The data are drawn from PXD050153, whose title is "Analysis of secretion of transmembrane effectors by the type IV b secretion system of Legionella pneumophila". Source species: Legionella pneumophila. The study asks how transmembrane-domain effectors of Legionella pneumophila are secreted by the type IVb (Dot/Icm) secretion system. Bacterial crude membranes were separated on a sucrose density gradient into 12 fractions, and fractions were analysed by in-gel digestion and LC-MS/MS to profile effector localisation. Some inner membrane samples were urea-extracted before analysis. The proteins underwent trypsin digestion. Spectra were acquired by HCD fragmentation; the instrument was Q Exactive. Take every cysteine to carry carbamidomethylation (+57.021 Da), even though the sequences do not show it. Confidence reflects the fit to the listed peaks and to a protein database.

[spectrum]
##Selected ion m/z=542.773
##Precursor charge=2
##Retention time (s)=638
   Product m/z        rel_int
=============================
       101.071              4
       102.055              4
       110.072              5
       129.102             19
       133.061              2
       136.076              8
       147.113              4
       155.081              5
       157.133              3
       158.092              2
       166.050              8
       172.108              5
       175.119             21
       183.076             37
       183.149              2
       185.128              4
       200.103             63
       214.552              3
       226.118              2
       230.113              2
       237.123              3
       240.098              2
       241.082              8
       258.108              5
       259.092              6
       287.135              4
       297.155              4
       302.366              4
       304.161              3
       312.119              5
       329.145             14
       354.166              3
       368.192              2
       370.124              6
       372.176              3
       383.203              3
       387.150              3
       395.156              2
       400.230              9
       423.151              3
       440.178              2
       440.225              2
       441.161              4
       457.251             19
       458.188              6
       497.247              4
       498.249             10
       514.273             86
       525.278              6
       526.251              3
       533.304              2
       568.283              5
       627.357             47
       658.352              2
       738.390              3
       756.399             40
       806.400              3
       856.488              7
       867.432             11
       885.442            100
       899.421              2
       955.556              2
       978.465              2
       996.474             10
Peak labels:
101.071 → imm. Q
102.055 → imm. E
155.081 → GP internal
158.092 → y1-NH3
172.108 → a2
175.119 → y1
183.076 → b2-NH3
200.103 → b2
226.118 → PQ internal
230.113 → QE-CO internal
240.098 → QE-H2O internal
241.082 → EE-H2O internal
258.108 → QE internal
259.092 → EE internal
312.119 → b3-NH3
329.145 → b3
354.166 → EEL-H2O internal
372.176 → EEL internal
383.203 → y3-NH3
387.150 → QEE internal
400.230 → y3
440.178 → b4-H2O
440.225 → y4-NH3
441.161 → b4-NH3
457.251 → y4
458.188 → b4
497.247 → y5-NH3
498.249 → y9-H2O(2+)
514.273 → y5
627.357 → y6
738.390 → y7-H2O
756.399 → y7
867.432 → y8-H2O
885.442 → y8
996.474 → y9-NH3
Call: AQEELGGPQR - 0.99
Modifications: none
Bonds covered: 7 of 9
Observed mass: 1083.531 Da
Termini: one end was not made by the enzyme
Order not shown by the fragments: A1-Q2, P8-Q9